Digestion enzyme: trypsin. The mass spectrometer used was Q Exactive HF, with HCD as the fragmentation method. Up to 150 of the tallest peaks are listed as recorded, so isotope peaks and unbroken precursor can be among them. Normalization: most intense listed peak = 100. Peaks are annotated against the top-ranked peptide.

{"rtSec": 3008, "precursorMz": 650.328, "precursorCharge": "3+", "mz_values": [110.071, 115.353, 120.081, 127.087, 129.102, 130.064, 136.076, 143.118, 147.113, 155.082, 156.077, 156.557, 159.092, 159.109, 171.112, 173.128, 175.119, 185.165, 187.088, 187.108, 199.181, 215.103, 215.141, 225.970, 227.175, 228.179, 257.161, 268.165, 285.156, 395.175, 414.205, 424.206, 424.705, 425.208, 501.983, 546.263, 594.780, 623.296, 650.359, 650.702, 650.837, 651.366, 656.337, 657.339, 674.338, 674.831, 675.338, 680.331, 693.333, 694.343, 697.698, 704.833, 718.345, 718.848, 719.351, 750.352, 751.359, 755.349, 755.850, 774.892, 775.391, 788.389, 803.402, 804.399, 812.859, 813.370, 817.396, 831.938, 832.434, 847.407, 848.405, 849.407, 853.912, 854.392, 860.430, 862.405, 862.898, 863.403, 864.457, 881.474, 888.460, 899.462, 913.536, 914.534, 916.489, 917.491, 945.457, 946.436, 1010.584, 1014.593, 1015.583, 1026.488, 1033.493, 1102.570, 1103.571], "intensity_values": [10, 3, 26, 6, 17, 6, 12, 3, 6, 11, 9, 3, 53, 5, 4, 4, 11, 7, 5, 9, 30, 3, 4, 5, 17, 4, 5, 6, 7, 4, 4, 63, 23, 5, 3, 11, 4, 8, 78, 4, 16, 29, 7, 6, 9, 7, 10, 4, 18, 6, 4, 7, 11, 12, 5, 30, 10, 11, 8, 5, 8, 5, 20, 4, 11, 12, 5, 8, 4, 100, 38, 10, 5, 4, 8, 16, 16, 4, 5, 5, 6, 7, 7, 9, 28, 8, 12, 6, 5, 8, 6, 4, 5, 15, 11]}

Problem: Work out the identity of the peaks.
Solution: 120.081 is Imm-F | 127.087 is int. PG-CO | 155.082 is int. PG | 159.092 is Imm-W | 175.119 is y1+ | 424.206 is y8++ | 424.705 is y8++ iso1 | 425.208 is y8++ iso2 | 546.263 is y5+ | 656.337 is b7+ | 657.339 is b7+ iso1 | 693.333 is y6+ | 750.352 is y7+ | 751.359 is y7+ iso1 | 803.402 is b8+ | 804.399 is b8+ iso1 | 847.407 is y8+ | 848.405 is y8+ iso1 | 849.407 is y8+ iso2 | 853.912 is y16++ | 899.462 is b9-NH3+ | 916.489 is b9+ | 917.491 is b9+ iso1 | 1033.493 is y9+ | 1102.570 is b10+ | 1103.571 is b10+ iso1

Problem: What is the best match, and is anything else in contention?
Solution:
* KNPSTGAFLWPGFGENAR - 0.99

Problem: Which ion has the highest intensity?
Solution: The peak at m/z 847.407 is the ion y8+, which here means the last 8 residues (PGFGENAR), charge 1+.

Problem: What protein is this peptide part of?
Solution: phosphoenolpyruvate carboxykinase (GTP) (T1RKJ4), residues 528 to 545; it is shared, with other genes numbering 3.